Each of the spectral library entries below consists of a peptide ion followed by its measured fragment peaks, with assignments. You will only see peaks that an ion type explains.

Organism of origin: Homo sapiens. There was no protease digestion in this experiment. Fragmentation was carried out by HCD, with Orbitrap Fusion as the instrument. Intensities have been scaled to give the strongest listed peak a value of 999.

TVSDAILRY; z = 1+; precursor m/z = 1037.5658
173.127 103 a2
201.124 67 b2
274.104 92 internal SDA
456.212 214 b5-H2O
474.225 107 b5
569.301 118 b6-H2O
587.307 83 b6
635.389 999 y5
856.488 143 b8
1019.555 107 precursor-H2O
How sure: 99%

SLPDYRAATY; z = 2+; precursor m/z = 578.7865
86.096 75 Imm-L/I
136.076 148 Imm-Y
173.129 999 a2
182.081 268 y1
185.093 67 internal PD-CO
201.124 131 b2
213.088 108 internal PD
265.118 17 y2-H2O
283.130 122 y2
462.243 26 internal YRAA
469.723 83 y8-H2O++
478.728 704 y8++
532.251 24 internal PDYR
563.293 37 y5-H2O
581.303 44 y5
674.330 121 internal PDYRAA
744.369 492 y6
841.390 17 y7-H2O
859.397 317 y7
874.438 26 b8
938.433 15 y8-H2O
956.448 659 y8
975.489 18 b9
How sure: 99%

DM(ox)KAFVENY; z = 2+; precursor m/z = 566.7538
84.045 69 Imm-E-H2O
84.081 63 Imm-K-NH3
87.056 95 Imm-N
102.055 60 Imm-E
120.082 114 Imm-F
136.076 999 Imm-Y
182.082 408 y1
263.071 143 b2
279.099 140 y2-NH3
296.126 173 y2
391.165 48 b3
398.208 49 b4-CH4SO
446.279 85 internal KAFV
462.206 128 b4
609.272 182 b5
644.340 52 b6-CH4SO
680.345 46 a6
690.341 63 b6-H2O
708.346 225 b6
773.391 52 b7-CH4SO
837.391 118 b7
870.434 81 y7
How sure: 99%

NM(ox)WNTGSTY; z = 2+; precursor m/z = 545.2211
136.076 646 Imm-Y
159.093 118 Imm-W
182.082 999 y1
189.089 62 internal ST
262.087 370 b2
265.118 113 y2-H2O
283.129 402 y2
448.166 102 b3
562.209 117 b4
703.258 75 b6-NH3
789.306 84 b7-H2O
How sure: 99%